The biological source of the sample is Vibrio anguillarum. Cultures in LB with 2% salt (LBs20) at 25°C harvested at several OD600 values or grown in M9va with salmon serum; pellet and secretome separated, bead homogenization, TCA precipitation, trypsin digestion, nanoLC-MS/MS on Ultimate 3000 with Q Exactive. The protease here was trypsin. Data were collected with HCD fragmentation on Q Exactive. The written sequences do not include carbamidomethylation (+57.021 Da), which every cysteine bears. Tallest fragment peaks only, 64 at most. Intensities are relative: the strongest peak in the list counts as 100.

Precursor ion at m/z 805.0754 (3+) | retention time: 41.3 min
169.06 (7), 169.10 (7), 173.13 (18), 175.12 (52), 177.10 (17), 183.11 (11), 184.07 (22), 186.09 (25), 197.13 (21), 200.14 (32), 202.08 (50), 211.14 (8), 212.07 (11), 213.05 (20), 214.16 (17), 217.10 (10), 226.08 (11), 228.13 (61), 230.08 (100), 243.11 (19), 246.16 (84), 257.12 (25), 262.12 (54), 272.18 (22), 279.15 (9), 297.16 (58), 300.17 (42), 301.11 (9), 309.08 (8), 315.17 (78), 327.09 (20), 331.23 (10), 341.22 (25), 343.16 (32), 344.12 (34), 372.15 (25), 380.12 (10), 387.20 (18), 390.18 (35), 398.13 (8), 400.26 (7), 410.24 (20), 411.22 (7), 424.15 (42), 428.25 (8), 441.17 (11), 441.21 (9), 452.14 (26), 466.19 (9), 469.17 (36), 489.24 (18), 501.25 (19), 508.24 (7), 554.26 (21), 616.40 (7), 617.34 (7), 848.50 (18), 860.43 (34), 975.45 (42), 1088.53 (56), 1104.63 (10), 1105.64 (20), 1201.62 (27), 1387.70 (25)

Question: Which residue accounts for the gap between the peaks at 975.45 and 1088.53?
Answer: Between the peaks lies a gap of 113.08, matching leucine or isoleucine (L/I), for which the residue mass is 113.08.

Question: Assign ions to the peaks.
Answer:
m/z 246.16: y2
m/z 315.17: internal LNS
m/z 297.16: internal LNS-H2O
m/z 1088.53: y9
m/z 175.12: y1
m/z 975.45: y8
m/z 300.17: y5-H2O^2
m/z 469.17: b5-NH3
m/z 344.12: internal NDN
m/z 860.43: y7
m/z 343.16: internal DNL
m/z 1201.62: y10
m/z 257.12: b3
m/z 372.15: b4
m/z 341.22: internal NLL
m/z 1387.70: y11
m/z 501.25: internal NSIW
m/z 387.20: internal SIW
m/z 489.24: y4
m/z 301.11: internal AND
m/z 428.25: internal LLNS
m/z 617.34: y5

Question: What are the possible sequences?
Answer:
1) AANDNLLNSIWLLDNEKNEAR (0.98)

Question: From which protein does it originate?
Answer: Autonomous glycyl radical cofactor (grcA, A0A191W637), residues 10 to 30.

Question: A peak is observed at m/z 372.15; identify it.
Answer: m/z: 372.15 | Ion: b4 | Description: the first 4 residues (AAND), charge 1+

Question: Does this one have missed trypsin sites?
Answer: Missed cleavages: 1; C-terminal to K17.

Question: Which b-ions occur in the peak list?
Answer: b3 and b4.